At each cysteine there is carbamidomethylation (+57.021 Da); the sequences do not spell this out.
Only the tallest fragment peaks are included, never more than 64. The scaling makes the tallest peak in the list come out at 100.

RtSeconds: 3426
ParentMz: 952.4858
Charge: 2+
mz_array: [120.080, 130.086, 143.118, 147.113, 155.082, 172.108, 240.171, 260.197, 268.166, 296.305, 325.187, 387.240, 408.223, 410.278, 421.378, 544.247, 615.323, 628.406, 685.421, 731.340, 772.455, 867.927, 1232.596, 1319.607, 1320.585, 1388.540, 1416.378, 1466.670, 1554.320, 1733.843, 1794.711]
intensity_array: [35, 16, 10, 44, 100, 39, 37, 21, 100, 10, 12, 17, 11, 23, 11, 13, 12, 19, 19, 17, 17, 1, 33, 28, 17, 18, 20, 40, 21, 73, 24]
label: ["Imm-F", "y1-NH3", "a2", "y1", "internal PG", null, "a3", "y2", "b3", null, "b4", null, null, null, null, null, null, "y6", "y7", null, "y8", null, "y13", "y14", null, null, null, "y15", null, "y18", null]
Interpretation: GLPGLFSGGDCASGPATVIK - 0.99
Modified residues: only the fixed ones
Elemental formula: C83H134N22O27S
Theoretical neutral mass: 1902.9509 Da
Explained intensity: 70%
Source protein: Glutamate synthase (NADPH) small subunit (TPE_2308, S5ZQ60)
Position in protein: 498-517

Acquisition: Recorded for this sample: organism: Treponema pedis; material: cell pellet. Proteins were proteolysed with trypsin. MS/MS acquired on Q Exactive.